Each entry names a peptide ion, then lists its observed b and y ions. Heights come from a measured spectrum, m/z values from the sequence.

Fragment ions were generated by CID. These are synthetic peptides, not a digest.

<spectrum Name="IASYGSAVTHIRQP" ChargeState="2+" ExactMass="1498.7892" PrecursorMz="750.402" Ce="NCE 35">
<moz>272.160 400.230 492.245 504.783 513.314 533.294 579.277 614.825 628.841 650.314 658.341 692.870 693.860 850.430 921.526 987.489 1008.559 1065.580 1100.573 1228.643 1256.675 1315.675</moz>
<rel>0.020 0.250 0.020 0.020 0.220 0.060 0.010 0.120 0.200 0.320 0.400 1.000 0.190 0.270 0.140 0.140 0.110 0.220 0.260 0.030 0.120 0.030</rel>
<assignment>"b3+" "y3+" "b5+" "y9++" "y4+" "y10++" "b6+" "y11++" "b12++" "b7+" "y12++" "b13++" "y13++" "b9+" "y8+" "b10+" "y9+" "y10+" "b11+" "y11+" "b12+" "y12+"</assignment>
</spectrum>

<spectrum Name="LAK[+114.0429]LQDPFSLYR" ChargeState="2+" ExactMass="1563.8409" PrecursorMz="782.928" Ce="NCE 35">
<moz>338.182 391.713 427.266 440.748 449.227 451.266 513.256 514.282 538.298 540.350 557.798 569.798 614.340 668.409 685.367 690.867 695.872 726.386 880.489 897.446 1025.505 1027.557 1114.589 1138.589 1227.673 1380.727 1390.737</moz>
<rel>0.150 0.040 0.560 0.030 0.020 0.110 0.020 0.010 0.180 0.440 0.020 0.020 0.010 0.350 0.070 1.000 0.050 0.350 0.020 0.510 0.590 0.110 0.050 0.650 0.110 0.020 0.110</rel>
<assignment>"y2+" "y6++" "b3+" "b7++" "y7++" "y3+" "y8++" "b8++" "y4+" "b4+" "b9++" "y9++" "b10++" "b5+" "y5+" "y10++" "b11++" "y11++" "b7+" "y7+" "y8+" "b8+" "b9+" "y9+" "b10+" "y10+" "b11+"</assignment>
</spectrum>

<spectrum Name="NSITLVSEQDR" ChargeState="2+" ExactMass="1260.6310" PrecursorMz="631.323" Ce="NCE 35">
<moz>202.082 290.146 315.166 416.214 418.204 474.243 529.298 530.785 547.247 574.301 634.279 715.398 733.348 844.441 846.432 947.479 972.500 1060.563 1087.527</moz>
<rel>0.030 0.070 0.250 0.140 0.200 0.010 0.180 0.130 0.380 0.050 0.010 0.140 0.880 0.040 0.380 1.000 0.070 0.140 0.050</rel>
<assignment>"b2+" "y2+" "b3+" "b4+" "y3+" "y8++" "b5+" "y9++" "y4+" "y10++" "y5+" "b7+" "y6+" "b8+" "y7+" "y8+" "b9+" "y9+" "b10+"</assignment>
</spectrum>

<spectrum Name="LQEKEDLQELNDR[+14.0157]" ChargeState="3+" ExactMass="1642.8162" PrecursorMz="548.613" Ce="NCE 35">
<moz>189.135 209.606 242.150 266.148 304.162 330.669 371.193 372.182 394.698 418.204 428.724 451.241 492.753 499.287 508.754 531.289 557.275 573.275 613.817 628.330 637.323 660.331 670.838 701.844 728.352 743.357 765.873 788.390 856.441 901.474 984.500 1113.542</moz>
<rel>0.080 0.010 0.330 0.040 0.140 0.060 0.110 0.040 0.230 0.650 0.170 0.170 0.800 0.100 0.060 0.980 0.150 0.020 0.200 0.060 0.170 0.990 0.050 1.000 0.100 0.230 0.110 0.140 0.300 0.020 0.090 0.040</rel>
<assignment>"y1+" "y3++" "b2+" "y4++" "y2+" "y5++" "b3+" "b6++" "y6++" "y3+" "b7++" "y7++" "b8++" "b4+" "y8++" "y4+" "b9++" "y9++" "b10++" "b5+" "y10++" "y5+" "b11++" "y11++" "b12++" "b6+" "y12++" "y6+" "b7+" "y7+" "b8+" "b9+"</assignment>
</spectrum>

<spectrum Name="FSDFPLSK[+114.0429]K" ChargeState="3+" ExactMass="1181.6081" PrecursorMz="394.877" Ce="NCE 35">
<moz>147.113 235.108 238.645 295.187 343.713 350.135 389.251 417.248 474.761 476.283 497.203 518.759 589.367 594.256 686.420 707.340</moz>
<rel>0.020 0.230 0.060 0.010 0.330 0.060 0.400 0.200 0.410 1.000 0.180 0.350 0.110 0.570 0.120 0.040</rel>
<assignment>"y1+" "b2+" "y3++" "y4++" "y5++" "b3+" "y2+" "y6++" "y7++" "y3+" "b4+" "b8++" "y4+" "b5+" "y5+" "b6+"</assignment>
</spectrum>

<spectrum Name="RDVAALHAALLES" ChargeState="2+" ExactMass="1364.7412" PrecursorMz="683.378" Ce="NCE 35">
<moz>272.135 382.214 417.733 427.243 442.241 453.251 461.261 498.280 509.793 513.278 532.298 566.335 603.335 626.362 630.857 740.394 763.421 834.458 853.478 905.495 1018.579 1094.620 1131.663</moz>
<rel>0.010 0.090 0.180 0.010 0.010 0.630 0.010 0.020 0.860 0.040 0.020 0.260 0.050 0.120 1.000 0.040 0.110 0.070 0.010 0.080 0.070 0.010 0.030</rel>
<assignment>"b2+" "b7++" "b8++" "y8++" "b4+" "b9++" "y4+" "y10++" "b10++" "b5+" "y5+" "b11++" "y6+" "b6+" "b12++" "y7+" "b7+" "b8+" "y8+" "b9+" "b10+" "y11+" "b11+"</assignment>
</spectrum>

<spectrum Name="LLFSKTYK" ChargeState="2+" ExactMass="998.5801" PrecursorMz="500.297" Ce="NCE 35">
<moz>147.113 227.175 310.176 374.244 387.213 411.224 443.755 461.276 539.319 589.371 626.351 690.419 773.419 853.482 886.503</moz>
<rel>0.010 0.210 0.020 0.040 0.400 0.070 0.240 0.020 0.020 0.030 0.160 0.020 1.000 0.050 0.050</rel>
<assignment>"y1+" "b2+" "y2+" "b3+" "y6++" "y3+" "y7++" "b4+" "y4+" "b5+" "y5+" "b6+" "y6+" "b7+" "y7+"</assignment>
</spectrum>

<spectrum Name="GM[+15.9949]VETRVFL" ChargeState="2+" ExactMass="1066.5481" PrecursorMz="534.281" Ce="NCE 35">
<moz>205.064 279.170 304.133 318.197 378.239 395.200 432.253 433.175 468.734 505.771 635.388 690.324 764.430 789.392 863.499 936.461</moz>
<rel>0.100 0.390 0.070 0.010 0.040 0.040 0.020 0.070 1.000 0.140 0.120 0.080 0.220 0.580 0.230 0.130</rel>
<assignment>"b2+" "y2+" "b3+" "y5++" "y3+" "b7++" "y7++" "b4+" "b8++" "y8++" "y5+" "b6+" "y6+" "b7+" "y7+" "b8+"</assignment>
</spectrum>

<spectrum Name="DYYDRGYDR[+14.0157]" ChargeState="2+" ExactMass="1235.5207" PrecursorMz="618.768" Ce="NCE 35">
<moz>189.135 279.098 340.677 398.191 479.723 524.246 524.704 561.254 713.289 795.374 933.374 1048.401</moz>
<rel>0.060 0.010 0.260 0.230 0.050 0.060 0.020 1.000 0.030 0.010 0.040 0.160</rel>
<assignment>"y1+" "b2+" "y5++" "y6++" "y7++" "y4+" "b8++" "y8++" "b5+" "y6+" "b7+" "b8+"</assignment>
</spectrum>

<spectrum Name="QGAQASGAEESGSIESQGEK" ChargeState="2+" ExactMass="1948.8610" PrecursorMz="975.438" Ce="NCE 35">
<moz>333.177 385.183 456.220 461.235 543.252 548.267 600.274 671.311 677.310 747.831 783.350 790.394 800.353 847.379 877.426 882.898 911.409 929.396 934.448 1016.428 1021.480 1073.449 1150.522 1160.481 1273.566 1279.565 1350.602 1402.608 1407.623 1489.640 1494.655 1565.693 1617.699 1693.751 1803.763</moz>
<rel>0.178 0.044 0.067 0.067 0.089 0.578 0.022 0.044 0.689 0.022 0.267 0.289 0.133 0.156 0.267 0.044 0.156 0.222 0.667 0.089 1.000 0.044 0.711 0.067 0.111 0.778 0.289 0.156 0.778 0.044 0.800 0.289 0.067 0.044 0.044</rel>
<assignment>"y3+" "b4+" "b5+" "y4+" "b6+" "y5+" "b7+" "b8+" "y6+" "y15++" "y16++" "y7+" "b9+" "y17++" "y8+" "y18++" "y19++" "b10+" "y9+" "b11+" "y10+" "b12+" "y11+" "b13+" "b14+" "y12+" "y13+" "b15+" "y14+" "b16+" "y15+" "y16+" "b17+" "y17+" "b19+"</assignment>
</spectrum>

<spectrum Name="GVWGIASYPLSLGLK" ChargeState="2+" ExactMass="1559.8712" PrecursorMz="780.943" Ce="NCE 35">
<moz>260.197 317.218 343.176 400.198 430.302 445.771 513.282 517.334 581.348 584.319 630.419 671.351 702.898 727.471 752.432 834.414 890.535 977.567 1044.551 1048.604 1131.583 1161.688 1218.709 1244.667 1301.689 1414.773</moz>
<rel>0.010 0.080 0.030 0.190 0.060 0.010 0.350 0.120 0.010 0.400 0.010 0.310 0.590 0.950 0.100 0.290 0.530 0.730 0.080 1.000 0.060 0.100 0.120 0.090 0.020 0.060</rel>
<assignment>"y2+" "y3+" "b3+" "b4+" "y4+" "y8++" "b5+" "y5+" "y11++" "b6+" "y6+" "b7+" "y13++" "y7+" "y14++" "b8+" "y8+" "y9+" "b10+" "y10+" "b11+" "y11+" "y12+" "b12+" "b13+" "b14+"</assignment>
</spectrum>

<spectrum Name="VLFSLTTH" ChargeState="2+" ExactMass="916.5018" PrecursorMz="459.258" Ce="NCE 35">
<moz>213.160 257.124 353.182 358.172 360.228 409.724 447.260 471.256 558.288 560.344 705.357 818.441</moz>
<rel>0.320 0.010 0.060 0.080 0.070 0.020 0.030 0.050 0.150 0.030 1.000 0.020</rel>
<assignment>"b2+" "y2+" "y6++" "y3+" "b3+" "y7++" "b4+" "y4+" "y5+" "b5+" "y6+" "y7+"</assignment>
</spectrum>

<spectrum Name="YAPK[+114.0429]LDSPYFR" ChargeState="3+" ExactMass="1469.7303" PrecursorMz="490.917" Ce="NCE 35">
<moz>161.597 235.108 291.655 322.187 332.160 335.171 344.195 392.685 401.708 445.224 485.251 570.296 582.303 618.822 654.341 669.336 687.382 784.362 802.409 889.441</moz>
<rel>0.010 0.330 0.220 0.020 0.010 0.110 0.020 0.020 0.050 0.150 0.050 0.010 0.150 1.000 0.010 0.050 0.020 0.020 0.040 0.050</rel>
<assignment>"y2++" "b2+" "y4++" "y2+" "b3+" "y5++" "b5++" "y6++" "b6++" "b7++" "y3+" "y8++" "y4+" "y9++" "y10++" "y5+" "b5+" "y6+" "b6+" "b7+"</assignment>
</spectrum>